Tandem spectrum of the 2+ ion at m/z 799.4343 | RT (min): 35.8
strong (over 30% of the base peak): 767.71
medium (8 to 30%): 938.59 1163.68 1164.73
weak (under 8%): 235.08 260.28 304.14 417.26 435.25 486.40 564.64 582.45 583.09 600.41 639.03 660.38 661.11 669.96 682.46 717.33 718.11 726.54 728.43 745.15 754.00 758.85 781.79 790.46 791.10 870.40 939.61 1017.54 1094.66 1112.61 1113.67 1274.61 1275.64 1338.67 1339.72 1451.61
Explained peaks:
- 260.28: y2
- 486.40: y4
- 600.41: y5
- 728.43: y6
- 938.59: y8
- 1163.68: y10
- 682.46: y12^2+
- 235.08: b2
- 435.25: b4
- 660.38: b6
- 870.40: b8
- 1112.61: b10
- 1338.67: b12
- 304.14: b3-18
- 417.26: b4-18
- 1094.66: b10-18
- 790.46: prec-18^2+
- 939.61: y8 isotope
- 1113.67: b10 isotope
- 1164.73: y10 isotope
- 1339.72: b12 isotope
Rank 1: M[Oxidation]SSLPQPIKNPEIK (high, 99%)
Modifications: oxidation on M1 | Calculated monoisotopic mass: 1596.8545 Da | Precursor mass error: -0.3 ppm | Explained intensity: 40% | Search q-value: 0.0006 | Order not shown by the fragments: M1-S2, S3-L4, P5-Q6, P7-I8, P11-E12, I13-K14

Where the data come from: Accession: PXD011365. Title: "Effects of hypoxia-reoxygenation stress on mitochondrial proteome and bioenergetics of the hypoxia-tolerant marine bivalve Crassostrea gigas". Organism: Magallana gigas. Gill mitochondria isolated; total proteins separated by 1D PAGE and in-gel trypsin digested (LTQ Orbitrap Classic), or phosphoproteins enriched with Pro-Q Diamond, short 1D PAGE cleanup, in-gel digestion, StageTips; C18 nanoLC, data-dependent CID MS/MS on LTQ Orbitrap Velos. Sample conditions: material: gill mitochondria. Digestion enzyme: trypsin. Method used for fragmentation: CID. Low-resolution MS/MS; allow 0.5 m/z on fragment masses.